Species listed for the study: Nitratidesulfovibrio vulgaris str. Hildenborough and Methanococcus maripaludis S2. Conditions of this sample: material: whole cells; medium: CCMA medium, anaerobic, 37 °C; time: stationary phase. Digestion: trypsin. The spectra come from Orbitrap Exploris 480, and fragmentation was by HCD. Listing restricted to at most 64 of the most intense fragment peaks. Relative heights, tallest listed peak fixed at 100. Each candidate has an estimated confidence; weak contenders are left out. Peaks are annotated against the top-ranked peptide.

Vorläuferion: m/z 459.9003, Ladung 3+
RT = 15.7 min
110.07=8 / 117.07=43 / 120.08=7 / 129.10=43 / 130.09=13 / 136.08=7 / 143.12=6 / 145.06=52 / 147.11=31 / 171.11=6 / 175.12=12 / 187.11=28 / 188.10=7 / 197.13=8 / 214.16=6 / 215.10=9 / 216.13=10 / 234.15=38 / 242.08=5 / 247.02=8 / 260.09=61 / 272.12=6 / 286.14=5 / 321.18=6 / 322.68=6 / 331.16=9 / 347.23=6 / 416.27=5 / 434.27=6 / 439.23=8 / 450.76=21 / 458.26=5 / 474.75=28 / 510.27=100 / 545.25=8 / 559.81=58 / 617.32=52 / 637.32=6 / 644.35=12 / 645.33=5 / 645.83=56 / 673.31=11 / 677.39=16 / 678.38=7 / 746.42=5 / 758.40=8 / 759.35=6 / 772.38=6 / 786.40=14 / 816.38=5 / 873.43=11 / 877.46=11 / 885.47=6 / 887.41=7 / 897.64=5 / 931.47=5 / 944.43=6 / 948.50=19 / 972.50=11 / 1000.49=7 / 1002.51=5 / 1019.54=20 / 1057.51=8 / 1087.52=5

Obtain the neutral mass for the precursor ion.
Multiplying (m/z − 1.00728) by 3 gives a neutral mass of 1376.679 Da.

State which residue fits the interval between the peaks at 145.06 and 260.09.
Subtraction gives 115.03, which matches the residue mass of aspartate (D) (115.03).

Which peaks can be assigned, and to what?
y1 at 147.11, y2 at 234.15, y3 at 347.23, y6 at 746.42, y7 at 877.46, y7²⁺ at 439.23, y8 at 948.50, y8²⁺ at 474.75, y9 at 1019.54, y9²⁺ at 510.27, y10²⁺ at 559.81, y11²⁺ at 617.32, y12²⁺ at 645.83, b2 at 145.06, b3 at 260.09, y1-H2O at 129.10, y1-NH3 at 130.09, y2-H2O at 216.13, y4-NH3 at 458.26, y8-NH3 at 931.47, y9-NH3 at 1002.51, b3-H2O at 242.08, a2 at 117.07, int(VA-CO) at 143.12, int(VA) at 171.11, int(DV-CO) at 187.11, int(DV) at 215.10, int(GDV) at 272.12, int(DVA) at 286.14

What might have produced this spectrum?
SGDVAAMRDQLSK, 99%

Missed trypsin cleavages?
Count: 1. Location: after R8.

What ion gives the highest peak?
m/z 510.27: y9²⁺, the last 9 residues (AAMRDQLSK), charge 2+.